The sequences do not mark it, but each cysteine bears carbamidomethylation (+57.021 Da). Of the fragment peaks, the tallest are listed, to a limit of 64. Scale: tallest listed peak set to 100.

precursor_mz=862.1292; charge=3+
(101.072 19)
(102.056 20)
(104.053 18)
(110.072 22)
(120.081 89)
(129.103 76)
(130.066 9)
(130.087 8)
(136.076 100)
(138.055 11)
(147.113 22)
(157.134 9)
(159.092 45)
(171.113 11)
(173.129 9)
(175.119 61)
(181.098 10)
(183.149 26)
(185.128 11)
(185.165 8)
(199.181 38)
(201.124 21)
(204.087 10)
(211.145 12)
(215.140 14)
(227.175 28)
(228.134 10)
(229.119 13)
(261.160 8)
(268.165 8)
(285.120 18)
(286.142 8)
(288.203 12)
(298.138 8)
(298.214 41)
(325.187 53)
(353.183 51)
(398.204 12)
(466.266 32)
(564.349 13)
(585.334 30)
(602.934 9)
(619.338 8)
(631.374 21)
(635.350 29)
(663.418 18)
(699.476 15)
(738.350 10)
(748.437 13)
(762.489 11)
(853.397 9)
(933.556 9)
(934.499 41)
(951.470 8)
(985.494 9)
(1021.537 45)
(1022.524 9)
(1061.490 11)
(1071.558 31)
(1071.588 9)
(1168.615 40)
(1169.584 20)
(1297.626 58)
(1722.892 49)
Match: LLHTVVVGGGPTGVEFSADLAEFLR
ID confidence: firm, 99%
Next best: nothing close
PTMs: none
Molecular formula: C118H186N30O35
Calculated mass: 2583.3697 Da
Precursor mass error: -1.5 ppm
Share of listed intensity explained: 39%
Protein: NADH dehydrogenase (Tb10.6k15.0960, Q38A31)
Location: 179-203
Species: Trypanosoma brucei
Precursor neutral mass: 2583.366 Da
Peaks accounted for:
Imm-E: 102.056
Imm-H: 110.072
Imm-F: 120.081
y1: 175.119
a2: 199.181
b2: 227.175
int. GVE: 286.142
y2: 288.203
int. VVV: 298.214
b5: 564.349
y5: 635.350
b6: 663.418
y6: 748.437
b7: 762.489
b10: 933.556
y8: 934.499
y9: 1021.537
y10: 1168.615
y11: 1297.626

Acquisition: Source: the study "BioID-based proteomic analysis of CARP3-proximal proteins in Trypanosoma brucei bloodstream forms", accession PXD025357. The sample was sourced from Trypanosoma brucei. Conditions of this sample: material: cells; time: bloodstream form. Digestion was done with trypsin. Data acquired on Q Exactive. Multiply charged fragments may be listed at their singly charged m/z, since the data were charge-deconvoluted.